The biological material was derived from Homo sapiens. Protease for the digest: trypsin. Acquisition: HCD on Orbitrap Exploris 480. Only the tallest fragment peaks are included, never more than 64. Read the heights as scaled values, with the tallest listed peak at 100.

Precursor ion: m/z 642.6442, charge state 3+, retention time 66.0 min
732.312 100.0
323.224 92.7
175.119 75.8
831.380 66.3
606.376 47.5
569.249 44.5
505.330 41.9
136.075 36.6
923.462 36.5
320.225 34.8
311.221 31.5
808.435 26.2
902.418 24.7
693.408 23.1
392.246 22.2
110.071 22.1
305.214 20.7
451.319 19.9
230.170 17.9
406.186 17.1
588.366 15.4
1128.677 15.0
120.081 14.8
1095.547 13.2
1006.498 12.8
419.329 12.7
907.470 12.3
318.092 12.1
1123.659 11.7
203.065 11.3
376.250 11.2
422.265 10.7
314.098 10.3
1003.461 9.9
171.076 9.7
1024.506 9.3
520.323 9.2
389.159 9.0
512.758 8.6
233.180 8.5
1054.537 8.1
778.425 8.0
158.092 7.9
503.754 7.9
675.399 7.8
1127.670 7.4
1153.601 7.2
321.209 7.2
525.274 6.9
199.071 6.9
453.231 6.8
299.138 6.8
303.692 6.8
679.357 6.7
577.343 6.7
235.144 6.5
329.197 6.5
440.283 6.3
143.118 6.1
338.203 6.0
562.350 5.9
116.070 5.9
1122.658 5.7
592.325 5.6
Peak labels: 175.119 = y1 +R; 406.186 = y3 +C[+57.0215]A; 569.249 = y4 +Y; 732.312 = y5 +Y; 831.380 = y6 +V; 902.418 = y7 +A; 392.246 = b1 +[+304.2071]-S; 505.330 = b2 +L; 606.376 = b3 +T; 693.408 = b4 +S; 1024.506 = b7 +EDS; 1095.547 = b8 +A; 158.092 = y1-NH3; 389.159 = y3-NH3; 588.366 = b3-H2O; 675.399 = b4-H2O; 1006.498 = b7-H2O; 203.065 = internal-DS; 136.075 = imm. Y; 305.214 = tag ion
Peptide: [+304.2071]-SLTSEDSAVYYC[+57.0215]AR
Confidence: firm
Modified residues: a TMTpro tag on the N-terminus and carbamidomethylation on C12 | Elemental formula: C76[13C]7H129N19[15N]2O29S | Error: -2.8 ppm | Matched intensity: 51% | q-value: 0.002 | Stretches of unproven order: E5-S7, C12-A13